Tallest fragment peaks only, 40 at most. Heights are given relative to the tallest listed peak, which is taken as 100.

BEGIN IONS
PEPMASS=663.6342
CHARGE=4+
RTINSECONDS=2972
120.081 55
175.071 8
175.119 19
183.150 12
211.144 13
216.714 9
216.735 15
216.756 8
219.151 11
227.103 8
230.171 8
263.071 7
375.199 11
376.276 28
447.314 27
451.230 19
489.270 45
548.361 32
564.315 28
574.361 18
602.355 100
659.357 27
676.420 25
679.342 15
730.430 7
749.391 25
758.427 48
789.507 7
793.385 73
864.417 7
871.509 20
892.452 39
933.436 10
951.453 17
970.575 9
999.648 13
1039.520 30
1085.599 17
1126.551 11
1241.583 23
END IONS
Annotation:
- y1 +K[TMT6plex], 376.276
- y2 +A, 447.314
- y3 +T, 548.361
- y4 +Q, 676.420
- y5 +I, 789.507
- y7 +PL, 999.648
- b4, 659.357
- b5 +V, 758.427
- b6 +L, 871.509
- b7 +V, 970.575
- b8 +D, 1085.599
- a5, 730.430
- whole tag, 230.171
Suggested sequence: [TMT6plex]-ISDNVLVDINNPEPLIQTAK[TMT6plex]
Probability correct: 0.99
Modifications: a TMT 6/10/11-plex tag on the N-terminus and a TMT 6/10/11-plex tag on K20
Precursor error: +4.9 ppm
Matched intensity: 30%
Measured neutral mass: 2650.508 Da
Residues the ladder does not order: I1-N4, I9-E13, P14-L15

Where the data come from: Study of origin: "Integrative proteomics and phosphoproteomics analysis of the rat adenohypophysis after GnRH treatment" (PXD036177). Origin (species): Rattus norvegicus. Experimental condition: material: adenohypophysis; multiplexed conditions: negative control and GnRH (gonadorelin) treated. Proteins were proteolysed with trypsin. The mass spectrometer used was Q Exactive HF, with HCD as the fragmentation method.